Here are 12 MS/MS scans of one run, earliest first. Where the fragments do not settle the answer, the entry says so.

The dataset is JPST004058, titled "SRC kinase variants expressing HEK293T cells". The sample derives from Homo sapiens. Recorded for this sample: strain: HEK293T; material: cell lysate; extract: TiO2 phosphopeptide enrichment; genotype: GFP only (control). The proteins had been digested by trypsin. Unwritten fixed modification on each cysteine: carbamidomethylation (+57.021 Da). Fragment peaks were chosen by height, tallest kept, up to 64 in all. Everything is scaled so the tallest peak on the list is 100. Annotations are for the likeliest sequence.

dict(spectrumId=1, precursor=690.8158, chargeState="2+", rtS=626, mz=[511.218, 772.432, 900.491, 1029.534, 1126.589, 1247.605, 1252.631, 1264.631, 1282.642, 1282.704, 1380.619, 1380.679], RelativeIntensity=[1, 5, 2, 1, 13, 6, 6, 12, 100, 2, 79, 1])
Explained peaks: {"511.218": "b5-H3PO4", "772.432": "y7", "900.491": "y8", "1029.534": "y9", "1126.589": "y10", "1380.619": "prec"}
ID: SS[+79.9663]PEQPRPSTSK (about even, 50%); else S[+79.9663]SPEQPRPSTSK (less likely, 35%)
Same sequence; the site is what is uncertain.
Precursor neutral mass: 1379.617 Da

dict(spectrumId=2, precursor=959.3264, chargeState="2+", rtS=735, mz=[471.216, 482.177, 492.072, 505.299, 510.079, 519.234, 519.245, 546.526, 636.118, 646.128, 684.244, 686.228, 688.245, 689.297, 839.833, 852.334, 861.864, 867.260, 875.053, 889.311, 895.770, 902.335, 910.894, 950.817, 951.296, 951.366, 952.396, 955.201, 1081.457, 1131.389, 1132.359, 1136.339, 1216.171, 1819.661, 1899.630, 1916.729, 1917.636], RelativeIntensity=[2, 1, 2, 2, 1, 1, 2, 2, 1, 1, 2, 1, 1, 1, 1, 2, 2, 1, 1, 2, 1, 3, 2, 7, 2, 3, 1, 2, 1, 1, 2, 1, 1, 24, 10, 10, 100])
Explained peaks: {"471.216": "b5-H3PO4", "519.234": "y4", "686.228": "y5", "689.297": "y6-H3PO4", "950.817": "prec-NH3(2+)", "1917.636": "prec"}
ID: KSDAS[+79.9663]DMNSDTS[+79.9663]PSCR (less likely, 35%); else KS[+79.9663]DASDMNSDTS[+79.9663]PSCR (less likely, 30%); else KSDASDMNS[+79.9663]DTS[+79.9663]PSCR (less likely, 15%)
Same sequence; the site is what is uncertain.
Precursor neutral mass: 1916.638 Da

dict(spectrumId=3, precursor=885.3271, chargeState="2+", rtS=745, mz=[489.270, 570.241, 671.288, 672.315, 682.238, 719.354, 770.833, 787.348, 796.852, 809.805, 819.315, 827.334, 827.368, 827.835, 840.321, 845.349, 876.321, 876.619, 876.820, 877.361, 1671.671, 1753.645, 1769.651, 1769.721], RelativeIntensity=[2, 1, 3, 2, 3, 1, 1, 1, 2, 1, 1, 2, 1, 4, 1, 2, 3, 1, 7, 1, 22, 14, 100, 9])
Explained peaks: {"489.270": "y4", "671.288": "y11(2+)", "682.238": "b5", "719.354": "y6", "876.321": "prec-H2O(2+)", "876.820": "prec-NH3(2+)", "1769.651": "prec"}
ID: CTS[+79.9663]PRSS[+79.9663]DTEENVK (about even, 40%); else CTS[+79.9663]PRS[+79.9663]SDTEENVK (less likely, 35%)
Same sequence; the site is what is uncertain.
Precursor neutral mass: 1768.640 Da

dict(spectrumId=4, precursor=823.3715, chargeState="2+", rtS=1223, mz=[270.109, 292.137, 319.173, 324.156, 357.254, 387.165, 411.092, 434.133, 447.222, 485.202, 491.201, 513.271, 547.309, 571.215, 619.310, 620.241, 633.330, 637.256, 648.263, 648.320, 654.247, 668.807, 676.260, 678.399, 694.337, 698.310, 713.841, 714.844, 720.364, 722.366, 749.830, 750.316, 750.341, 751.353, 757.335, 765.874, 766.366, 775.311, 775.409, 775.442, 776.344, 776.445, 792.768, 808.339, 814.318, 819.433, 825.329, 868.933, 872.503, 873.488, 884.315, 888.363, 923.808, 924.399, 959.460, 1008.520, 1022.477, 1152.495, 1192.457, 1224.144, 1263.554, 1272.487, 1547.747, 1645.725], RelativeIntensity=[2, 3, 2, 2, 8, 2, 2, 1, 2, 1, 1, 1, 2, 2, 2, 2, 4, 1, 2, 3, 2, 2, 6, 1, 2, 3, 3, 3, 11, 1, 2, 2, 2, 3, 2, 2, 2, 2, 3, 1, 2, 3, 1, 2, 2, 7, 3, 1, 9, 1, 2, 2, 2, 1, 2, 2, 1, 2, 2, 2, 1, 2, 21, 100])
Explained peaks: {"357.254": "y3", "676.260": "b6-H3PO4", "678.399": "y6", "749.830": "y13(2+)", "750.316": "b13(2+)", "775.442": "y7", "872.503": "y8", "1022.477": "y9-NH3", "1645.725": "prec"}
ID: FSEQDS[+79.9663]PPPSHPLK (highly likely, 85%)
Chemical formula: C70H105N18O26P
Precursor neutral mass: 1644.728 Da
Order not shown by the fragments: S2-S6, P9-H11, P12-L13

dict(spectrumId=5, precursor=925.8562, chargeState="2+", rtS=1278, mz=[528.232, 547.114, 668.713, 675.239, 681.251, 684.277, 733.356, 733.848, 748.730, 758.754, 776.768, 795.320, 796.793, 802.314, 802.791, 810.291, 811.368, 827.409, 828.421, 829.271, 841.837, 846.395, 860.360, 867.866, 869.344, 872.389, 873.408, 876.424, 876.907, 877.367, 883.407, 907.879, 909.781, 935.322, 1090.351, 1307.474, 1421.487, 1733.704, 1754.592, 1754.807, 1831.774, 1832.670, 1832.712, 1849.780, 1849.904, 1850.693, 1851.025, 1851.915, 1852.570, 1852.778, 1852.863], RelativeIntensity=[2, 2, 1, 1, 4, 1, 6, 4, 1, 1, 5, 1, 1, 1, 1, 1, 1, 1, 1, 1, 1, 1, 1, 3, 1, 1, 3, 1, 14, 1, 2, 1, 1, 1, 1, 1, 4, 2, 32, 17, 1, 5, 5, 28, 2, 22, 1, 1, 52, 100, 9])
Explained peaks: {"528.232": "b5-NH3", "681.251": "y5", "810.291": "y6", "1850.693": "prec"}
ID: QLSESESS[+79.9663]LEM[+15.9949]DDER (less likely, 30%); else QLSESES[+79.9663]SLEM[+15.9949]DDER (less likely, 25%)
Same sequence; the site is what is uncertain.
Precursor neutral mass: 1849.698 Da

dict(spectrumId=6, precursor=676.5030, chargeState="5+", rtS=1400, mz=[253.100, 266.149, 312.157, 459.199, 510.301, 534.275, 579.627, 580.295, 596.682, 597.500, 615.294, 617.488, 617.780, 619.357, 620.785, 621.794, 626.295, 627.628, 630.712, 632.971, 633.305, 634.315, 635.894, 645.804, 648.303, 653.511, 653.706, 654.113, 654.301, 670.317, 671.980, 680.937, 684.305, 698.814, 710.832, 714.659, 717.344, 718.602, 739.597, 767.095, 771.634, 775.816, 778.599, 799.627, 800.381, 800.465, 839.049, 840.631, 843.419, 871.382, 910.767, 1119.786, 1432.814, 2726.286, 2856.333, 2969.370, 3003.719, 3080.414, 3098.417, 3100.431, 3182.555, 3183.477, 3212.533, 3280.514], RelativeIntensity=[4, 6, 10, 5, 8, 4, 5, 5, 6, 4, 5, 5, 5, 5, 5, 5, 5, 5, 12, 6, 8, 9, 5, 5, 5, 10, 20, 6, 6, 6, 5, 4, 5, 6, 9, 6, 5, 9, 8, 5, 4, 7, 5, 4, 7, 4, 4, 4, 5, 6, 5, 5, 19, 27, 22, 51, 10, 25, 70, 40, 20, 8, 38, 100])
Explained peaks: {"312.157": "b3-H3PO4", "510.301": "y9(2+)", "579.627": "y15(3+)", "632.971": "y16(3+)", "633.305": "y16(3+) 13C", "1432.814": "y13", "2726.286": "y23", "2969.370": "y25", "3080.414": "y26-H2O", "3098.417": "y26"}
ID: S[+79.9663]LENETLNKEEDCHS[+79.9663]PTSKPPKPDQPLK (about even, 60%); else SLENET[+79.9663]LNKEEDCHS[+79.9663]PTSKPPKPDQPLK (less likely, 20%); else S[+79.9663]LENET[+79.9663]LNKEEDCHSPTSKPPKPDQPLK (less likely, 5%)
Same sequence; the site is what is uncertain.
Precursor neutral mass: 3377.479 Da

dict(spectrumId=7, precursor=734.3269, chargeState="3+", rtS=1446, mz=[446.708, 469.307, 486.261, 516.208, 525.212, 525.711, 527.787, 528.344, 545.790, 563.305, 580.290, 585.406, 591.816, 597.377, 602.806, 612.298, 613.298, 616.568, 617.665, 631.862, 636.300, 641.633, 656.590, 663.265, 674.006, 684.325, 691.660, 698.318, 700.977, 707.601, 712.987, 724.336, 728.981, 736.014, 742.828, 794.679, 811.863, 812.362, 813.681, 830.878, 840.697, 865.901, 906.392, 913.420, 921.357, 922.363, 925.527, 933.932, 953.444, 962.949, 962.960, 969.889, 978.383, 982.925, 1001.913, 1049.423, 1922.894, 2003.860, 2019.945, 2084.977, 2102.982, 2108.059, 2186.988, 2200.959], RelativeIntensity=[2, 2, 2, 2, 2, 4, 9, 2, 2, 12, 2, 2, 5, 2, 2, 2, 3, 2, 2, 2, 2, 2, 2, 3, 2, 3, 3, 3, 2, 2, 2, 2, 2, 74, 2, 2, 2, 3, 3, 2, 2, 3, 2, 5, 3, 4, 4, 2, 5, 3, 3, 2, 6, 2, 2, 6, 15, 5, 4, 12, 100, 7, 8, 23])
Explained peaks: {"446.708": "b8-H2O(2+)", "516.208": "y10-H2O(2+)", "525.212": "y10(2+)", "527.787": "b10-H3PO4(2+)", "563.305": "b11-H3PO4(2+)", "591.816": "b12-H3PO4(2+)", "612.298": "b11(2+)", "641.633": "y18(3+)", "684.325": "b13(2+)", "865.901": "b17-H3PO4(2+)", "913.420": "y17(2+)", "921.357": "y8", "925.527": "b9-H3PO4", "953.444": "y18-NH3(2+)", "978.383": "y9", "1049.423": "y10", "1922.894": "y18", "2019.945": "y19", "2200.959": "prec"}
ID: T[+79.9663]PPPRPSPLEAGSDGCEEPK (highly likely, 90%)
Chemical formula: C89H142N25O36PS
Precursor neutral mass: 2199.959 Da
Order not shown by the fragments: P4-E10, D14-K20

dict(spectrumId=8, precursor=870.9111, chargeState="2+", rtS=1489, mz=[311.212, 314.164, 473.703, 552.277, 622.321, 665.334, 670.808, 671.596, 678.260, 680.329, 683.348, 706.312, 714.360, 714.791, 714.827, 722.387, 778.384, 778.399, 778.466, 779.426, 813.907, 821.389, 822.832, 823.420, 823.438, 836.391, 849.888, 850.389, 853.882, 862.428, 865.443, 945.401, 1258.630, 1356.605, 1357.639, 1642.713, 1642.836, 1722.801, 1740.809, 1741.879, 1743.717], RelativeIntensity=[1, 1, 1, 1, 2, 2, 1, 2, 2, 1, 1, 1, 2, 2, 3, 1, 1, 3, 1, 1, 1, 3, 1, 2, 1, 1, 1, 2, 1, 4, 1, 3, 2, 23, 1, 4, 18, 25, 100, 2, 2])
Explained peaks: {"665.334": "b7-H2O", "683.348": "b7", "778.399": "y7", "865.443": "b9-H3PO4", "945.401": "y8", "1258.630": "y12-H3PO4", "1356.605": "y12", "1740.809": "prec"}
ID: EALAPNSLS[+79.9663]PSPQGHR (more likely than not, 75%); else EALAPNSLSPS[+79.9663]PQGHR (less likely, 15%)
Same sequence; the site is what is uncertain.
Precursor neutral mass: 1739.808 Da

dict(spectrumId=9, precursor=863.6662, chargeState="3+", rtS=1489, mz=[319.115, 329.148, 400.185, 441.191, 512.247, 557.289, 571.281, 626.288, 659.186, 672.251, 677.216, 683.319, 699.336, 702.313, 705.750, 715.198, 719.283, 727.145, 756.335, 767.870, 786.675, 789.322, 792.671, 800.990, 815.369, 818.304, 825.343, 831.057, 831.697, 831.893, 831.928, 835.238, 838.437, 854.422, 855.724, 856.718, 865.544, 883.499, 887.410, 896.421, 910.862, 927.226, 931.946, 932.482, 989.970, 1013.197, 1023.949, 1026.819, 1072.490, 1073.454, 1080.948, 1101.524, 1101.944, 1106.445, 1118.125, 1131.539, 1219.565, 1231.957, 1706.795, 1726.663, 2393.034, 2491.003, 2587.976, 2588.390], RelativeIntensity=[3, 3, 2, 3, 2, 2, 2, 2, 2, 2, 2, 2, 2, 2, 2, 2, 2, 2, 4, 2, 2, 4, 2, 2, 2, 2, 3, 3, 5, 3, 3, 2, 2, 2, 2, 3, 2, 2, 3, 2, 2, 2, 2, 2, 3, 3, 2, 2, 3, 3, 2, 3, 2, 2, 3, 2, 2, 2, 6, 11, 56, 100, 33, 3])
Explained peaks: {"727.145": "b6", "831.893": "y13(2+)", "887.410": "y14-H2O(2+)", "896.421": "y14(2+)", "927.226": "b8", "931.946": "y15(2+)"}
ID: GSY[+79.9663]GS[+79.9663]DAEEEEYRQQLSEHSK (less likely, 25%); else GS[+79.9663]YGS[+79.9663]DAEEEEYRQQLSEHSK (less likely, 20%); else GS[+79.9663]Y[+79.9663]GSDAEEEEYRQQLSEHSK (less likely, 15%)
Same sequence; the site is what is uncertain.
Precursor neutral mass: 2587.977 Da

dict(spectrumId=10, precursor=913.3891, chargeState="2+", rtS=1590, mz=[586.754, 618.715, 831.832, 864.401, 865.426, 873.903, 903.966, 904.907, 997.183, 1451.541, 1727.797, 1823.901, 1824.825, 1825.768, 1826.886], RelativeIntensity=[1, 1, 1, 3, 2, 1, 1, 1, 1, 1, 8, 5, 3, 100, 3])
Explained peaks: {"831.832": "b15-NH3(2+)", "864.401": "prec-H3PO4(2+)", "1451.541": "b13", "1825.768": "prec"}
ID: TRTSSEAS[+79.9663]MDAAYLDK (less likely, 15%); else TRTSS[+79.9663]EASMDAAYLDK (less likely, 10%); else TRTS[+79.9663]SEASMDAAYLDK (less likely, 10%); else TRTSSEASMDAAY[+79.9663]LDK (less likely, 10%)
Same sequence; the site is what is uncertain.
Precursor neutral mass: 1824.764 Da

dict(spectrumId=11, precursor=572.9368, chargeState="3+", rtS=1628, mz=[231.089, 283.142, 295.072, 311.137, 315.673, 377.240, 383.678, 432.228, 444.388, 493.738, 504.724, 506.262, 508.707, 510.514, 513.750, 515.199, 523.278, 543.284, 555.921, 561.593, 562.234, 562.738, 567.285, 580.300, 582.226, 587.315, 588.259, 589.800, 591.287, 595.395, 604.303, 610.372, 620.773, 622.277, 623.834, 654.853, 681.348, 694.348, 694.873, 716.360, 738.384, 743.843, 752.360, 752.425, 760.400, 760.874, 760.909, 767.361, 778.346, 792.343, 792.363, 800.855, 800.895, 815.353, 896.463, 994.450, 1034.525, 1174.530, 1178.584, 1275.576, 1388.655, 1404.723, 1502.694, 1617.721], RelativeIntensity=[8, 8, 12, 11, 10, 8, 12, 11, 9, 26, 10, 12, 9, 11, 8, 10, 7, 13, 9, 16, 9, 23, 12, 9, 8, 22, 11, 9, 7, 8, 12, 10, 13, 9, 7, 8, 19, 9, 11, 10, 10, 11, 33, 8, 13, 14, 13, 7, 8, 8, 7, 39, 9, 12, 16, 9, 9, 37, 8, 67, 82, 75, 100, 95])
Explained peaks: {"311.137": "b3-H2O", "543.284": "b5", "587.315": "y5", "800.855": "y13-NH3(2+)", "1174.530": "y9", "1275.576": "y10", "1388.655": "y11", "1502.694": "y12", "1617.721": "y13"}
ID: VDNLTY[+79.9663]RTSPDSLR (about even, 50%); else VDNLTYRTS[+79.9663]PDSLR (less likely, 35%)
Same sequence; the site is what is uncertain.
Precursor neutral mass: 1715.789 Da

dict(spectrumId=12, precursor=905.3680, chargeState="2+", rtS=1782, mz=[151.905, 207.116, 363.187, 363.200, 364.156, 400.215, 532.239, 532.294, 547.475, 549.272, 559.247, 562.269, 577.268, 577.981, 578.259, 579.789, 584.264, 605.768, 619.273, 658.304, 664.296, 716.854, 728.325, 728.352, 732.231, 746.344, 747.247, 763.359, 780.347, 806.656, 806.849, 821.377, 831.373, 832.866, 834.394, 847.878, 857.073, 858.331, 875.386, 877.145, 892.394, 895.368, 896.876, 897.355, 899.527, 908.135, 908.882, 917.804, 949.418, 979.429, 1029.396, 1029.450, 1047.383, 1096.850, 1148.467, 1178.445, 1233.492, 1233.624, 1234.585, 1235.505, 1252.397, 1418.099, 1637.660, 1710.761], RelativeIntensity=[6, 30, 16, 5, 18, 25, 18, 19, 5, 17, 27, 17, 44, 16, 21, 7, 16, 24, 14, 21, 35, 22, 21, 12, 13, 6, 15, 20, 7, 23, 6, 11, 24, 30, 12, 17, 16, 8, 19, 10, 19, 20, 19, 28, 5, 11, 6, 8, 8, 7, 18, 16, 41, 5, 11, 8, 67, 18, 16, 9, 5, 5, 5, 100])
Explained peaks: {"207.116": "a2", "363.187": "y3", "364.156": "b3", "400.215": "int(NVSV)", "559.247": "b5-H2O", "577.268": "b5", "664.296": "b6", "732.231": "y6", "746.344": "b7-NH3", "763.359": "b7", "875.386": "b8-NH3", "892.394": "b8", "896.876": "prec-NH3(2+)", "949.418": "y9-H3PO4", "979.429": "b9", "1029.396": "y9-H2O", "1047.383": "y9", "1233.492": "y11", "1234.585": "y12-H3PO4"}
ID: SFENVSVESVDSS[+79.9663]SEK (about even, 60%); else SFENVSVESVDS[+79.9663]SSEK (less likely, 25%)
Same sequence; the site is what is uncertain.
Precursor neutral mass: 1808.721 Da